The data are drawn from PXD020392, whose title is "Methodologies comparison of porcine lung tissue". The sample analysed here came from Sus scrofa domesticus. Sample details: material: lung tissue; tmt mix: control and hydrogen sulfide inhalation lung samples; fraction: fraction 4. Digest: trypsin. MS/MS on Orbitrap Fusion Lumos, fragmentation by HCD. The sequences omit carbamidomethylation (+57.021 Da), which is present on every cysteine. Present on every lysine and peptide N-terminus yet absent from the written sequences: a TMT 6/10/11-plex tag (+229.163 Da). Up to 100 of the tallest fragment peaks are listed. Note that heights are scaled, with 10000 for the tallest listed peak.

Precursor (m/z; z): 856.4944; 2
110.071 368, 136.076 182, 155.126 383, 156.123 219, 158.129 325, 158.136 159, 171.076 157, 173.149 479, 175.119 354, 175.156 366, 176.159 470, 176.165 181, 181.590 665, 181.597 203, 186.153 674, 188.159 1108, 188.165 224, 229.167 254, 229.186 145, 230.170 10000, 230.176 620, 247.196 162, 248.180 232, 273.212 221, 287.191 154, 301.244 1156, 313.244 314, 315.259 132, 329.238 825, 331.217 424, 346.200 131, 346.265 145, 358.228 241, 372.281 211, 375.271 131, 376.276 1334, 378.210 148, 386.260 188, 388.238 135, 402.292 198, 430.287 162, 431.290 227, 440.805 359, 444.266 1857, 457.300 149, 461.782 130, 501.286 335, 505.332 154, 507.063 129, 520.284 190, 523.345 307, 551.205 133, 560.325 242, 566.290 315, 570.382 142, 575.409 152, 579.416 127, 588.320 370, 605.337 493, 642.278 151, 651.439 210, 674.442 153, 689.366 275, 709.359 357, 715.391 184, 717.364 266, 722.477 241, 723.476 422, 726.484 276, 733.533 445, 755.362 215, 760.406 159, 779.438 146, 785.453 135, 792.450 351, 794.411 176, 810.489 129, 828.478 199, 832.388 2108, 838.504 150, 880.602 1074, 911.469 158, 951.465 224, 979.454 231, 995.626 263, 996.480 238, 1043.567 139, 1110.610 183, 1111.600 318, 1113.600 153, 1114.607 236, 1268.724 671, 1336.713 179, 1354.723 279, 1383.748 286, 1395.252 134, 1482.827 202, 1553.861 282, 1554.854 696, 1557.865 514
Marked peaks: [(376.276, "y1"), (733.533, "y2"), (880.602, "y3"), (995.626, "y4"), (1268.724, "y7"), (1383.748, "y8"), (329.238, "b1"), (444.266, "b2"), (501.286, "b3"), (588.320, "b4"), (717.364, "b5"), (832.388, "b6"), (979.454, "b7"), (1336.713, "b8"), (301.244, "a1"), (560.325, "a4"), (689.366, "a5"), (951.465, "a7"), (230.170, "whole tag")]
Best hit: VDGSEDFKK
Probability: 99%
Runners-up: none close
Formula: C68[13C]12H129N14[15N]3O23 | Mass error: -1.1 ppm | Matched intensity: 51% | Backbone bonds with an ion: 8 of 8 | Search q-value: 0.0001 | From protein: Fibrinogen gamma chain (FGG, A0A8D1JIK3) | Protein positions: 225-233 | Protein's organism: Sus scrofa | Precursor neutral mass: 1710.974 Da